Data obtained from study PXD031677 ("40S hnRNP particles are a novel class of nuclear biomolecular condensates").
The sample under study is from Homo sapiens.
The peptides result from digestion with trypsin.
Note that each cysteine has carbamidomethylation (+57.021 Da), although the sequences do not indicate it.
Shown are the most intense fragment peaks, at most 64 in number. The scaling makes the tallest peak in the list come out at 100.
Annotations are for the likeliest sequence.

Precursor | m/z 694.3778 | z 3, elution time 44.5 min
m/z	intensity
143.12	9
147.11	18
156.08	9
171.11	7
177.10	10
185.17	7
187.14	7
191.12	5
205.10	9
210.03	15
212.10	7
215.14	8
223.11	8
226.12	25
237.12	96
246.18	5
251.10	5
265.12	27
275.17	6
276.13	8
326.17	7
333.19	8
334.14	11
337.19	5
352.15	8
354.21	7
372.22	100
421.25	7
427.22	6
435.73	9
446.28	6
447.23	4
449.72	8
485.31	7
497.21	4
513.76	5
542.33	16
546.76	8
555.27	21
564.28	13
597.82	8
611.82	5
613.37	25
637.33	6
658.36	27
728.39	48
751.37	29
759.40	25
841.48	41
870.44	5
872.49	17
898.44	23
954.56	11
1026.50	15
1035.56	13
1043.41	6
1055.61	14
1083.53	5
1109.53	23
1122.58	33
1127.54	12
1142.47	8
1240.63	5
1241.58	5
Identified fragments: 143.12: a2, 147.11: y1, 171.11: b2, 187.14: int(TL-CO), 215.14: int(TL), 226.12: int(PQ), 275.17: y2, 276.13: int(FQ), 354.21: y3-H2O, 372.22: y3, 421.25: b4, 449.72: b8^2+, 485.31: y4, 513.76: b9^2+, 542.33: y5, 555.27: b10-H2O^2+, 564.28: b10^2+, 611.82: b11-H2O^2+, 613.37: y6, 637.33: b6, 728.39: y7, 751.37: b7, 841.48: y8, 870.44: a8, 898.44: b8, 954.56: y9, 1026.50: b9, 1055.61: y10, 1109.53: b10-H2O, 1127.54: b10, 1240.63: b11
Best candidate: AVIHSENFQTLLDAGLPQK [90%]
Mass error: +7.8 ppm
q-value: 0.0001
Protein match: Heterogeneous nuclear ribonucleoprotein Q (SYNCRIP, O60506)
Taxon: Homo sapiens
Order not shown by the fragments: A1-V2, I3-H4, S5-E6